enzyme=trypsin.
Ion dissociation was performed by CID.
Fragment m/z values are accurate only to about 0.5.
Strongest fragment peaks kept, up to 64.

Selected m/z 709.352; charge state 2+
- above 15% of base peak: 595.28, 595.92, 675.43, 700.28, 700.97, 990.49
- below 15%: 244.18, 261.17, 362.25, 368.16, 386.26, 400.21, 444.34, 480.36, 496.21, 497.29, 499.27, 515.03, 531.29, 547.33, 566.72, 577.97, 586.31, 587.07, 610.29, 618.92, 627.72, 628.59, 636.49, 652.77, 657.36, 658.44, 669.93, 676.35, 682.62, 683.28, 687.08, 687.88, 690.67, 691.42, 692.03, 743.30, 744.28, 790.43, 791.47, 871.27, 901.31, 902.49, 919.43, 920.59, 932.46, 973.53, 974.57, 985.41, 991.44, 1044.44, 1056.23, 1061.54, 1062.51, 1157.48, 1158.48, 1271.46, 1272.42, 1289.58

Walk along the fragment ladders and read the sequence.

Precursor m/z 709.352 at 2+ works out to 1416.689 Da neutral mass.

Take water plus a proton (19.018) as the start and read the y series from the C-terminus:
y2 261.17: +242.15 = a gap that could be E + L/I, or K/Q + N
y3 362.25: +101.08 = T
y5 547.33: +185.08 = a gap that could be A + N, or G + K/Q
y6 675.43: +128.10 = K/Q
y7 790.43: +115.00 = D
y8 919.43: +129.00 = E
y9 990.49: +71.06 = A
y10 1061.54: +71.05 = A
Beyond the last y ion, up to the whole peptide (MH+): 356.16 = an open gap

b series, read from the N-terminus, beginning at a proton (1.007):
b(n) 499.27: +498.26 = an open gap
b(n) 743.30: +244.03 = a gap that could be D + E, or F + P, or L/I + M, or M(+15.99) + P
b(n) 985.41: +242.11 = a gap that could be E + L/I, or K/Q + N
b(n) 1157.48: +172.07 = a gap that could be A + T, or D + G
b(n) 1271.46: +113.98 = N
Remaining mass between the last b ion and MH+ - H2O: 128.23 = K/Q

b 985.41 plus y 547.33 differs from the neutral mass plus two protons by 114.04 = N
b 985.41 plus y 362.25 differs from the neutral mass plus two protons by 71.04 = A

What the steps support is {356.16}AAED(K/Q)NATN(K/Q); they leave the rest open.

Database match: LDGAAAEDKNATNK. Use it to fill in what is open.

- LDGA: calculated 356.170, observed 356.16
The whole peptide comes to 1416.684 Da, against 1416.689 measured.

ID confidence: 0.99
Peak assignments:
261.17: y2
362.25: y3
547.33: y5
675.43: y6
790.43: y7
919.43: y8
990.49: y9
496.21: y9(2+)
1061.54: y10
531.29: y10(2+)
595.28: y12(2+)
499.27: b6
743.30: b8
985.41: b10
1157.48: b12
1271.46: b13
244.18: y2-17
657.36: y6-18
658.44: y6-17
973.53: y9-17
1044.44: y10-17
610.29: b7-18
400.21: a5
700.28: parent-18(2+)
676.35: y6 iso1
744.28: b8 iso1
791.47: y7 iso1
920.59: y8 iso1
974.57: y9-17 iso1
991.44: y9 iso1
1062.51: y10 iso1
1158.48: b12 iso1
1272.42: b13 iso1